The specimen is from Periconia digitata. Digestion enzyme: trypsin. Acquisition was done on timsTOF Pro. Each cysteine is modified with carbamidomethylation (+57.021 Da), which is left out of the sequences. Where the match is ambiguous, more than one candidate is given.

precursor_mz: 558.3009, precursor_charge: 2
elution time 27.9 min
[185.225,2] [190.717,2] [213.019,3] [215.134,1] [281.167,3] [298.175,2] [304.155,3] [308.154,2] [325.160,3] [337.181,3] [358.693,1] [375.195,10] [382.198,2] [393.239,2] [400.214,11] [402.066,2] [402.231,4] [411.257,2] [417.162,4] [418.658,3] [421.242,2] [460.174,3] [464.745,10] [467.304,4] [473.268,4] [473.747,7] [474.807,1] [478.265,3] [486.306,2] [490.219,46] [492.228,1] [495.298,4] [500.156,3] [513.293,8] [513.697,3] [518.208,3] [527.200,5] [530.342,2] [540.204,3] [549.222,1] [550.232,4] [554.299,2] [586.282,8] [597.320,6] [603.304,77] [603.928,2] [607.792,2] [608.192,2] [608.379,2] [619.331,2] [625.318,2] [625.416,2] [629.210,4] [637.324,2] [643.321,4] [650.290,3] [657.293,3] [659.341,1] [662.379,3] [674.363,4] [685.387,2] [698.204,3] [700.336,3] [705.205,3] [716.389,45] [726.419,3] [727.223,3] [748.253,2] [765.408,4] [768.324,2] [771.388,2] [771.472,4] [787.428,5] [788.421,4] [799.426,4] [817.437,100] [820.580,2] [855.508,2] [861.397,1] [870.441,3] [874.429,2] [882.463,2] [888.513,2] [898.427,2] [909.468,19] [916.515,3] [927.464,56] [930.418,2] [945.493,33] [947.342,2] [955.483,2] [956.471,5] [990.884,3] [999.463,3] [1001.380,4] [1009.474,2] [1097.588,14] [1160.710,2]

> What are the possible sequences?
GIQTLLDAER
How sure: very high, 99%

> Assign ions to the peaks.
{"y2": 304.155, "y6 2+": 358.693, "y3": 375.195, "b4-H2O": 382.198, "b4": 400.214, "y8-NH3 2+": 464.745, "y4": 490.219, "b5-H2O": 495.298, "b5": 513.293, "y5-NH3": 586.282, "y5": 603.304, "b6-H2O": 608.379, "y6": 716.389, "y7-H2O": 799.426, "y7": 817.437, "y8-H2O": 927.464, "y8": 945.493}

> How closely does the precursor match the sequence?
Compared with the calculated m/z (558.3064), the error amounts to -9.8 ppm.